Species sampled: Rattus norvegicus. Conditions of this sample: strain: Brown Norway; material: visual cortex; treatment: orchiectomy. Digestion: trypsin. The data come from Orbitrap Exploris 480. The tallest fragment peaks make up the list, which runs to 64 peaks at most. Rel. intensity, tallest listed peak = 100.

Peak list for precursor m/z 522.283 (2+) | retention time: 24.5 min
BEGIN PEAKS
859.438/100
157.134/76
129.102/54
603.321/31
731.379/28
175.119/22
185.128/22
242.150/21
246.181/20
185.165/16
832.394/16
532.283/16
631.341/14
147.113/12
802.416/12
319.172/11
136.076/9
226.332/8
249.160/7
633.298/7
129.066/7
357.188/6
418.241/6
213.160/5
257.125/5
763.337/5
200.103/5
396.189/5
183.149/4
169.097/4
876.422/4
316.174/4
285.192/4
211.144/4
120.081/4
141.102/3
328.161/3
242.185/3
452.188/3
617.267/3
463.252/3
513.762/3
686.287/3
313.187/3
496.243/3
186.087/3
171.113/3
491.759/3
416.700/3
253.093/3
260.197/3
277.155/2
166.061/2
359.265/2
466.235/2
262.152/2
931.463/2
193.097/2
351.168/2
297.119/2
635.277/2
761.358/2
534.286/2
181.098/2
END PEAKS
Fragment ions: 175.12 -> y1 +R, 262.15 -> y2 +S, 319.17 -> y3 +G, 418.24 -> y4 +V, 532.28 -> y5 +N, 603.32 -> y6 +A, 731.38 -> y7 +Q, 802.42 -> y8 +A, 859.44 -> y9 +G, 185.13 -> b2 +AI, 242.15 -> b3 +G, 313.19 -> b4 +A, 357.19 -> y7-H2O 2+, 157.13 -> a2, 285.19 -> a4, 129.07 -> int(GA), 171.11 -> int(IG), 186.09 -> int(AN), 200.10 -> int(AQ), 257.13 -> int(GAQ), 328.16 -> int(GAQA)
Sequence: AIGAQANVGSR
How sure: 99%
Chemical formula: C42H74N16O15; Monoisotopic mass: 1042.5520 Da; From protein: BRISC and BRCA1-A complex member 1 (Babam1, Q5XIJ6); Position in protein: 43-53; Species: Rattus norvegicus; Observed mass: 1042.551 Da; Order taken from the database: A1-I2